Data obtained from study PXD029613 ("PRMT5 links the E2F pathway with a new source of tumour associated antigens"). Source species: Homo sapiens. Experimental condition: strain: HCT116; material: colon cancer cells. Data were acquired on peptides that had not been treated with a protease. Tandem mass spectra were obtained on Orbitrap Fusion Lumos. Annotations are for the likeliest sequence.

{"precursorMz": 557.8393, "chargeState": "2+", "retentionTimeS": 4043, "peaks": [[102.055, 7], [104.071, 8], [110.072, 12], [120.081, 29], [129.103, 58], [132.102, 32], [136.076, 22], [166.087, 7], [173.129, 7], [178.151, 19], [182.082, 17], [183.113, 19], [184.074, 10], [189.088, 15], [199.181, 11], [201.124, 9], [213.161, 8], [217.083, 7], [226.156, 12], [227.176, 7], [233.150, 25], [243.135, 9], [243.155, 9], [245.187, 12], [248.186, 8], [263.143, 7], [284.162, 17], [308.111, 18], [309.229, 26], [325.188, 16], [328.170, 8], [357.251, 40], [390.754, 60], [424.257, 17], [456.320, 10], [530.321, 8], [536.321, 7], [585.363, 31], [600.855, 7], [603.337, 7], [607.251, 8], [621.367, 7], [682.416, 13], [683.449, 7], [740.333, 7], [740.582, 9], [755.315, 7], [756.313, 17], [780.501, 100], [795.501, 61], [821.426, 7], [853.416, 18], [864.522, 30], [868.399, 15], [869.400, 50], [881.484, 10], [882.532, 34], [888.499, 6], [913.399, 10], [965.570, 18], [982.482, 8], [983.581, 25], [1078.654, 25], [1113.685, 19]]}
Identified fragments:
795.501	b7
882.532	b8
132.102	y1
585.363	b5
864.522	b8-H2O
233.150	y2
983.581	b9
965.570	b9-H2O
682.416	b6
530.321	y5
102.055	Imm-E
Leading candidate: TLELKPLSTL, 0.80; alternatively VILQDLLSTL, 0.15
Precursor neutral mass: 1113.664 Da